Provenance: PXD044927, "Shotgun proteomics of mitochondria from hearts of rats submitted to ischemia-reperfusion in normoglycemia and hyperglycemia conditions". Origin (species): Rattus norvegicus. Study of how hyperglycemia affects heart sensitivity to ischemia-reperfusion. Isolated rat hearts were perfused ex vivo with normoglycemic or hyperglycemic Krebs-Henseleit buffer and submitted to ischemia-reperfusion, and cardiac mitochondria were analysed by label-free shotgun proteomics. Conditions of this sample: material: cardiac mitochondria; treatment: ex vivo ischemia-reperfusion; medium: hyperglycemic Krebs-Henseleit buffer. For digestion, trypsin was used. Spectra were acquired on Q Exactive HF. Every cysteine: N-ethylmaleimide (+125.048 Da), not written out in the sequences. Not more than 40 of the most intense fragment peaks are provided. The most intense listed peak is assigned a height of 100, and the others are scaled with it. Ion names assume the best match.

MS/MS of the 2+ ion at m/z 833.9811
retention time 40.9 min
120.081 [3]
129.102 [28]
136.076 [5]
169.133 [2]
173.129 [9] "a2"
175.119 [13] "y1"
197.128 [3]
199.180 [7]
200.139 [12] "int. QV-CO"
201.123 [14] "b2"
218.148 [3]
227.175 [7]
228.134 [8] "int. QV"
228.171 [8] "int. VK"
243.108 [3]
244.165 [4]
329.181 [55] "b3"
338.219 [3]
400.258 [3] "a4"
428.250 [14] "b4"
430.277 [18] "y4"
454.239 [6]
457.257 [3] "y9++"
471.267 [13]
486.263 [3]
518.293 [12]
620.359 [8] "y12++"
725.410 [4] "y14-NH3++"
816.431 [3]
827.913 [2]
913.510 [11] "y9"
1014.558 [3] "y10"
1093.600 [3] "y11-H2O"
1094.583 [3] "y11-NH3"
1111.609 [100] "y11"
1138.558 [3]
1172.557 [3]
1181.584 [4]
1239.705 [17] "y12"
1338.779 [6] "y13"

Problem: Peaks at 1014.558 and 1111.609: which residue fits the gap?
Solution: A gap of 97.051 fits proline (P), residue mass 97.053.

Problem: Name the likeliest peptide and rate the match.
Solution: {"SLQVKPTPALSDGVVR": "99%"}

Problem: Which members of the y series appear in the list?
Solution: y1, y4, y9, y10, y11, y12 and y13.

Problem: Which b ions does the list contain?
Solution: b2, b3 and b4.

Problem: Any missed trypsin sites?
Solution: No missed cleavages.